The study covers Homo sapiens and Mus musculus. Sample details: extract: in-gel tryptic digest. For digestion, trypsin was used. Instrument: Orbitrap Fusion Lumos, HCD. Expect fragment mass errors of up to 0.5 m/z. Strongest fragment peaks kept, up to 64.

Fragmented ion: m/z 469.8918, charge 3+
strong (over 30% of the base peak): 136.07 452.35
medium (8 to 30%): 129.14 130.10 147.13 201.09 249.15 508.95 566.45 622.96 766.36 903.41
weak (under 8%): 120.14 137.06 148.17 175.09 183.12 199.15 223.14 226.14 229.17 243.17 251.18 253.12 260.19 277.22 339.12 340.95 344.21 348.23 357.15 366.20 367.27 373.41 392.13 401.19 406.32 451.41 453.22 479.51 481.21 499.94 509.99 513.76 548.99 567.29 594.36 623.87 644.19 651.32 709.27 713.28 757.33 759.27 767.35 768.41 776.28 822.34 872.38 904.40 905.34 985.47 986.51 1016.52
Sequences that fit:
- YLDLHDC(+125.05)YLK: 99%
Formula: C65H94N14O19S; Theoretical neutral mass: 1406.6540 Da; Share of listed intensity explained: 64%
Annotation:
ion	m/z
y1-H2O	129.14
imm. Y	136.07
y1	147.13
y2-NH3	243.17
a2	249.15
y2	260.19
b2	277.22
b3	392.13
y6++	452.35
y7++	508.95
y8++	566.45
y9++	622.96
y4	651.32
b6	757.33
y5	766.36
y5 13C	767.35
y6	903.41
b7	985.47
b7 13C	986.51
y7	1016.52